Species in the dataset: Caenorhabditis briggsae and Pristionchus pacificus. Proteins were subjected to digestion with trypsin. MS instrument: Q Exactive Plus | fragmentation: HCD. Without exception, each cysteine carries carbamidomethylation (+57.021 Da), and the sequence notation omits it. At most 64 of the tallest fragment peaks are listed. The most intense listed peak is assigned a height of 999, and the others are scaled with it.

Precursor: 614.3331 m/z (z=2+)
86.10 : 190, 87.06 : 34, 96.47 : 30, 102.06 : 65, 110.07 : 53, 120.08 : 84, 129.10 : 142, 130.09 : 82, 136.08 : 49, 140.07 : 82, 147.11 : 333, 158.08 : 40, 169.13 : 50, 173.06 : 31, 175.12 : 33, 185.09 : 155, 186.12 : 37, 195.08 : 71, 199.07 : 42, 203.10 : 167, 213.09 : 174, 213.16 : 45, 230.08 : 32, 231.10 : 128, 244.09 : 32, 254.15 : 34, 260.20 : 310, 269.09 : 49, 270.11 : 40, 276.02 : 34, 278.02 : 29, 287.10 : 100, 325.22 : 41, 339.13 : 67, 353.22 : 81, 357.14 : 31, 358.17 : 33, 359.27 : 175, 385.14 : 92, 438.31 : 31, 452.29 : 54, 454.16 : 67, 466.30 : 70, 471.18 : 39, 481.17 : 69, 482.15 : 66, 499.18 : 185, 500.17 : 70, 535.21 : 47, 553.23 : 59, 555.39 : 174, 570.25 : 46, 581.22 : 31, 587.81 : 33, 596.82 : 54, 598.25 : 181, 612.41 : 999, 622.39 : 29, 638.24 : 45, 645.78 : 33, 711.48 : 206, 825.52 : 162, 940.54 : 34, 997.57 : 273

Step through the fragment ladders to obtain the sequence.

The precursor ion at m/z 614.3331 carries charge 2+, so its neutral mass is 1226.652 Da.

The y series is read from the C-terminus and starts from water plus a proton (19.018):
y1 147.11: +128.09 = K
y2 260.20: +113.09 = L/I
y3 359.27: +99.07 = V
y5 555.39: +196.12 = a gap (could be P + V, in either order)
y6 612.41: +57.02 = G
y7 711.48: +99.07 = V
y8 825.52: +114.04 = N
y9 940.54: +115.02 = D
y10 997.57: +57.03 = G
Final y -> MH+: 230.09 = a gap (could be E + T, or M + V, in either order)

Sequence with mass gaps: [230.09 Da]GDNVG[196.12 Da]VLK. L stands for leucine or isoleucine, which have the same mass.

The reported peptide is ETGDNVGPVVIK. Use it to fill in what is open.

The gap of 230.09 is ET, calculated 230.090.
The gap of 196.12 is PV, calculated 196.121.
The peptide's calculated mass is 1226.651 Da.

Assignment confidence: 99%
Peak identities: 86.10 -> Imm-L/I, 87.06 -> Imm-N, 102.06 -> a1+, 129.10 -> y1-H2O+, 130.09 -> y1-NH3+, 147.11 -> y1+, 173.06 -> internal GD, 203.10 -> a2+, 213.09 -> b2-H2O+, 213.16 -> internal VI, 230.08 -> internal DN, 231.10 -> b2+, 254.15 -> internal VGP, 260.20 -> y2+, 270.11 -> b3-H2O+, 287.10 -> internal GDN, 353.22 -> internal VGPV, 359.27 -> y3+, 385.14 -> b4-H2O+, 499.18 -> b5-H2O+, 555.39 -> y5+, 598.25 -> b6-H2O+, 612.41 -> y6+, 711.48 -> y7+, 825.52 -> y8+, 940.54 -> y9+, 997.57 -> y10+